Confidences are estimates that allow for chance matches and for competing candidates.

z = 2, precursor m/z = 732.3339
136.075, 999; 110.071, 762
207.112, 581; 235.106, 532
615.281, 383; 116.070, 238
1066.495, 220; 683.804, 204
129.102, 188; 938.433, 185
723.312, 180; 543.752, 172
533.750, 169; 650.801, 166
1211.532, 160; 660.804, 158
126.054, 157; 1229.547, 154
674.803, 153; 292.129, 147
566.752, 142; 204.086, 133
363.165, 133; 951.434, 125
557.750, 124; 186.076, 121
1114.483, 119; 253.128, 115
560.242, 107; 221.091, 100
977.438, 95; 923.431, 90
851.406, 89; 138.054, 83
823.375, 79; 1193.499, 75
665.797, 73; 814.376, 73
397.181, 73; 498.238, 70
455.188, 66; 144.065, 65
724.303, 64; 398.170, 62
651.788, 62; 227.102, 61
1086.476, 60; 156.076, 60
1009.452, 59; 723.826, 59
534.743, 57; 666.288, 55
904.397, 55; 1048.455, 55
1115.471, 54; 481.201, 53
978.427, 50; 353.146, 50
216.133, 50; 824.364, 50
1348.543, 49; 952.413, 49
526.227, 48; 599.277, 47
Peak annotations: imm. H = 110.071, y1 = 116.070, imm. Y = 136.075, a2 = 207.112, SK internal = 216.133, YG internal = 221.091, b2 = 235.106, y2 = 253.128, AYG internal = 292.129, AYGA internal = 363.165, y4 = 397.181, b3 = 398.170, b4 = 455.188, b5 = 526.227, y10++ = 533.750, y5 = 560.242, y11++ = 615.281, y12++ = 650.801, b12-H2O++ = 665.797, b12-NH3++ = 666.288, b12++ = 674.803, y6 = 723.312, p-NH3++ = 723.826, y7 = 851.406, y8 = 938.433, y10 = 1066.495, b11 = 1211.532, y11 = 1229.547
Candidate peptides: {"YAYGASKYYGSHP": "99%"}
Modifications: none | Mass error: +1.0 ppm | Share of listed intensity explained: 65% | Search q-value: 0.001 | From protein: Cuticle protein 12.5-like isoform X1 (LOC103514025, A0A1S3D9B9) | Protein positions: 185-197 | Protein's organism: Diaphorina citri | Precursor neutral mass: 1462.653 Da | Residues whose order the peaks leave open: G10-S11

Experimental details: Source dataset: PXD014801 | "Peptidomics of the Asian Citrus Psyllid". Sample species: Diaphorina citri. Digestion protocol: none (no protease). Source instrument: Orbitrap Fusion Lumos.